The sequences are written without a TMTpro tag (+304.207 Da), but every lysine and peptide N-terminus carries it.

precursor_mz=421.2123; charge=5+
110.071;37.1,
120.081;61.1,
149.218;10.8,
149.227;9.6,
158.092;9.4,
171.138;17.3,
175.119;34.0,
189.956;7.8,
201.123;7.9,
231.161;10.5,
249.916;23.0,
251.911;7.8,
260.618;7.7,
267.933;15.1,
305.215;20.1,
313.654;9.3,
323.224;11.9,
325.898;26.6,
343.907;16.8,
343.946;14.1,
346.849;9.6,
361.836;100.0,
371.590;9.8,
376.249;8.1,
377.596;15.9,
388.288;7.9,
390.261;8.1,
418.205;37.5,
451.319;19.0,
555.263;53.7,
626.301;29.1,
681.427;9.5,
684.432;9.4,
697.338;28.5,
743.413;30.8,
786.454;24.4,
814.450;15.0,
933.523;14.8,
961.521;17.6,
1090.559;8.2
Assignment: RH(ox)EAFESDLAAHQDR
Assignment confidence: 75%
Other contenders: none
Precursor neutral mass: 2101.025 Da
What each peak is: 110.071 [immonium H]; 120.081 [immonium F]; 158.092 [y1-NH3]; 175.119 [y1]; 231.161 [b1²⁺]; 305.215 [intact tag]; 313.654 [y5²⁺]; 418.205 [y3]; 555.263 [y4]; 626.301 [y5]; 697.338 [y6]; 743.413 [b3]; 786.454 [a4]; 814.450 [b4]; 933.523 [a5]; 961.521 [b5]; 1090.559 [b6]

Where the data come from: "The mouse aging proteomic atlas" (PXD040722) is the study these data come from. Sample origin: Mus musculus. The sample: strain: C57BL/6J; genotype: wild type; mixed in run: ages 6, 15, 24 and 30 months. Digestion protease: trypsin. MS used: Orbitrap Fusion Lumos.